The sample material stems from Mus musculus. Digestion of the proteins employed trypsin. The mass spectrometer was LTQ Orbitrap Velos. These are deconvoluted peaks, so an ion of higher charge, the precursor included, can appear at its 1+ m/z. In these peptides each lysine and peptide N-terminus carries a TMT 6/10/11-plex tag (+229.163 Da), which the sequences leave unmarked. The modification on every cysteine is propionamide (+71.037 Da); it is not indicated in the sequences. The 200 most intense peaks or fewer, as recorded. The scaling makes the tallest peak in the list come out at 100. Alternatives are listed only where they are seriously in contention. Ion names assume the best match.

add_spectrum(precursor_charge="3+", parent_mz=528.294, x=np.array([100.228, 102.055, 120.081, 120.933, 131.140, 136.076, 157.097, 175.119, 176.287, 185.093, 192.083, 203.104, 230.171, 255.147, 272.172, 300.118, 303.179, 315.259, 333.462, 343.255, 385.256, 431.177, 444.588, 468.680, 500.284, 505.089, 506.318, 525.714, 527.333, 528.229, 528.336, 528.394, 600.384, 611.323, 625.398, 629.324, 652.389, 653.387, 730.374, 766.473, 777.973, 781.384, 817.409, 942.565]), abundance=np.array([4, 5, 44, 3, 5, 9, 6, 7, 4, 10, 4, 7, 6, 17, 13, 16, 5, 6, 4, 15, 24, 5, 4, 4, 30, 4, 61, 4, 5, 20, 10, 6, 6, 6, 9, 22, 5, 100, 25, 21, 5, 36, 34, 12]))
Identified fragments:
- 102.055: immonium E
- 120.081: immonium F
- 131.140: reporter
- 136.076: immonium Y
- 175.119: y1
- 230.171: cleaved tag
- 255.147: y2-NH3
- 272.172: y2
- 315.259: a1
- 343.255: b1
- 385.256: y3
- 500.284: y4
- 506.318: b2
- 625.398: a3
- 629.324: y5
- 653.387: b3
- 730.374: y6
- 766.473: b4
- 817.409: y7
Likeliest peptide: IYFLSTEDLPR (99%)
Modifications: only the fixed ones
Formula: C71[13C]4H116N15[15N]O21
Calculated mass: 1581.8605 Da
Matched intensity: 70%
Protein: A-type potassium channel modulatory protein DPP6 (Dpp6, Q9Z218)
Residues: 439-449
Protein's organism: Mus musculus
Residues whose order the peaks leave open: none